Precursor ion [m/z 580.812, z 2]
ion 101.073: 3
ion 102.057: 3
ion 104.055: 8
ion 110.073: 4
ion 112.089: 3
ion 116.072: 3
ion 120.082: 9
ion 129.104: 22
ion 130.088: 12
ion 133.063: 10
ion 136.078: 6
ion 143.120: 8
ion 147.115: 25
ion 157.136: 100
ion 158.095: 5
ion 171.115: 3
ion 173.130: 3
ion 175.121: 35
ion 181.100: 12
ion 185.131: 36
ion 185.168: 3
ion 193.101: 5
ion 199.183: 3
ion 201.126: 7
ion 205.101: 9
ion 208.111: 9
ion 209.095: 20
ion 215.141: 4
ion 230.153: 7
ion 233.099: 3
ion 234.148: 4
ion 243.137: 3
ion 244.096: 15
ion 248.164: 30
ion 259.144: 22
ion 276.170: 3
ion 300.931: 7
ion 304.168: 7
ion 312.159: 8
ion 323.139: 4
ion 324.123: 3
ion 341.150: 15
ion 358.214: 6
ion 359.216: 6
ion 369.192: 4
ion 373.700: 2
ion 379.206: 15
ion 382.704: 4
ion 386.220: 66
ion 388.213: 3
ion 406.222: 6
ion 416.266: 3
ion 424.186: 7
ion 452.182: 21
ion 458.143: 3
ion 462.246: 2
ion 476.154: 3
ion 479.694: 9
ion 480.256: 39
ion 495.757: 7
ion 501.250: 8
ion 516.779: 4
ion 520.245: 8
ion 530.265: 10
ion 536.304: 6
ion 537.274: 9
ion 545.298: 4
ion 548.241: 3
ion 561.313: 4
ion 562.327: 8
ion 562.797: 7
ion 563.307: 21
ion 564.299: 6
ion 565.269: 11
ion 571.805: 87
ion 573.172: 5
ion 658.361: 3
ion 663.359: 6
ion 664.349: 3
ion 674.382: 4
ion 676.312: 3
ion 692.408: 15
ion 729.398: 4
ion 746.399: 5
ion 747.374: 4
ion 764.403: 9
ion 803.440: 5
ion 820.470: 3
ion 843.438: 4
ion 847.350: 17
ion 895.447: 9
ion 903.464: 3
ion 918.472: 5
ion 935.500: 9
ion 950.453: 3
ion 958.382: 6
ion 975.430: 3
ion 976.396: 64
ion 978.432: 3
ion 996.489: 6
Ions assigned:
147.115	y1 +K
248.164	y2 +T
379.206	y3 +M
480.256	y4 +T
692.408	y6 +IV
820.470	y7 +Q
935.500	y8 +D
516.779	y9++ +P
341.150	b3 +QPD
129.104	y1-H2O
130.088	y1-NH3
230.153	y2-H2O
462.246	y4-H2O
561.313	y5-H2O
803.440	y7-NH3
918.472	y8-NH3
208.111	b2-H2O
209.095	b2-NH3
323.139	b3-H2O
324.123	b3-NH3
452.182	b4-NH3
565.269	b5-NH3
663.359	b6-H2O
764.403	b7-H2O
895.447	b8-H2O
996.489	b9-H2O
101.073	a1
571.805	p-H2O++
104.055	M immonium
Hits:
* QPDQIVTMTK: 0.99
Modifications: none; Chemical formula: C49H85N13O17S; Calculated monoisotopic mass: 1159.5907 Da; Cleavages seen: 8 of 9; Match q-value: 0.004; Neutral mass: 1159.609 Da; Stretches of unproven order: I5-V6

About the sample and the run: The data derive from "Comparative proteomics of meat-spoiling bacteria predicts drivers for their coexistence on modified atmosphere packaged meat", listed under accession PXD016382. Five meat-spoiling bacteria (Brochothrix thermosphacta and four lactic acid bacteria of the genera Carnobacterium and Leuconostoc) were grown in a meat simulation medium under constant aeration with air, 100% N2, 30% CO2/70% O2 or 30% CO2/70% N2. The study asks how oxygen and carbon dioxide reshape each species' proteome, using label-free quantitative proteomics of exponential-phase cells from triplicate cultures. Sample details: material: bacterial cells; medium: meat simulation medium; time: exponential growth phase. Proteins were cut into peptides with trypsin. Tandem mass spectra were obtained on Q Exactive HF-X by means of HCD fragmentation.